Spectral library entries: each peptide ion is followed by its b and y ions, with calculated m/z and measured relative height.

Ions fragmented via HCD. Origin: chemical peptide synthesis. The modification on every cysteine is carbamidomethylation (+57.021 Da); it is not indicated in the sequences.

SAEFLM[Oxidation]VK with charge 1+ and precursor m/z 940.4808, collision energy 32
147.1128 80 y1
159.0764 70 b2
246.1812 80 y2
288.1190 350 b3
393.2166 999 y3
435.1874 549 b4
506.3007 410 y4
548.2715 689 b5
653.3691 599 y5
695.3069 799 b6
782.4117 210 y6
794.3753 430 b7

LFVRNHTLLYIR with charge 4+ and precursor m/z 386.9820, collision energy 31
175.1190 440 y1
226.1368 40 y3^2+
261.1598 60 b2
282.6788 10 y4^2+
288.2030 500 y2
290.1645 20 b7^3+
384.2192 210 b6^2+
428.9227 10 y10^3+
434.7430 440 b7^2+
451.2664 999 y3
477.9455 50 y11^3+
491.2851 120 b8^2+
516.3293 20 b4
547.8271 20 b9^2+
564.3504 739 y4
593.3462 30 y9^2+
630.3722 60 b5
642.8804 40 y10^2+
677.4344 290 y5
767.4311 80 b6
778.4822 80 y6
868.4788 20 b7

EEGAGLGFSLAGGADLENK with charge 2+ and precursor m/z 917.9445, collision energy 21
147.1128 70 y1
261.1557 280 y2
387.1510 110 b4
390.1983 100 y3
503.2824 170 y4
557.2566 330 b6
618.3093 90 y5
724.8726 110 y15^2+
746.3679 130 y7
760.3912 100 y16^2+
761.3464 200 b8
788.9019 270 y17^2+
803.3893 769 y8
848.3785 80 b9
874.4265 579 y9
961.4625 140 b10
987.5106 320 y10
1032.4996 140 b11
1074.5426 679 y11
1217.5797 90 b14
1221.6110 250 y12
1278.6324 999 y13
1391.7166 170 y14
1448.7380 300 y15
1574.7333 80 b17

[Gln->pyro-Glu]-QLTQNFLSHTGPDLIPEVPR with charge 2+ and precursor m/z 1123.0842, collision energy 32
175.1190 70 y1
272.1717 260 y2
326.1711 70 b3
371.2401 210 y3
454.2296 70 b4
500.2827 30 y4
568.2725 250 b5
597.3355 999 y5
665.8593 60 y12^2+
709.3754 30 y13^2+
710.4196 110 y6
715.3409 460 b6
765.9174 40 y14^2+
823.5036 290 y7
828.4250 50 b7
839.4516 50 y15^2+
896.4730 50 y16^2+
915.4570 20 b8
960.5023 20 y17^2+
1011.0262 30 y18^2+
1035.5834 150 y9
1052.5160 100 b9
1092.6047 460 y10
1153.5636 130 b10
1193.6525 370 y11
1210.5851 50 b11
1330.7114 220 y12
1417.7434 280 y13
1422.6648 100 b13
1530.8275 110 y14
1535.7489 80 b14
1648.8330 140 b15
1677.8959 30 y15

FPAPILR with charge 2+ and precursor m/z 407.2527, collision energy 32
175.1190 170 y1
245.1284 170 b2
249.6736 270 y4^2+
288.2030 60 y2
333.7185 110 y6^2+
401.2871 70 y3
498.3398 999 y4
569.3770 529 y5
666.4297 350 y6

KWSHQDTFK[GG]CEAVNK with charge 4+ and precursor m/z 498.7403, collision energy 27
147.1128 337 y1
261.1557 604 y2
270.1399 186 b4^2+
334.1692 186 b5^2+
360.2242 476 y3
360.6709 163 y6^2+
391.6826 221 b6^2+
424.8755 290 b9^3+
431.2613 999 y4
442.2065 209 b7^2+
478.2191 209 b10^3+
481.7398 186 y7^2+
485.2295 174 y11^3+
515.7407 465 b8^2+
521.2333 198 b11^3+
539.2725 418 b4
544.9123 116 b12^3+
555.2740 116 y8^2+
559.9265 81 y13^3+
560.3038 720 y5
577.9351 81 b13^3+
605.7979 116 y9^2+
615.9494 139 b14^3+
621.9529 314 y14^3+
636.8096 163 b9^2+
663.3113 151 y10^2+
667.3311 46 b5
720.3345 918 y6
727.3406 58 y11^2+
782.3580 151 b6
816.8648 174 b12^2+
839.3861 58 y13^2+
866.3990 93 b13^2+
883.4057 81 b7
1030.4741 105 b8

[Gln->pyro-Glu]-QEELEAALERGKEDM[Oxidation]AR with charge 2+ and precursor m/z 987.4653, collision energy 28
175.1190 70 y1
370.1245 360 b3
393.1915 290 y3
483.2086 509 b4
508.2184 190 y4
610.8062 90 y10^2+
612.2512 569 b5
637.2610 260 y5
646.3248 90 y11^2+
681.8433 170 y12^2+
683.2883 769 b6
746.3646 100 y13^2+
754.3254 729 b7
802.9067 60 y14^2+
822.3774 999 y7
867.4094 90 b8
978.4785 80 y8
1107.5211 290 y9
1220.6052 150 y10
1291.6423 80 y11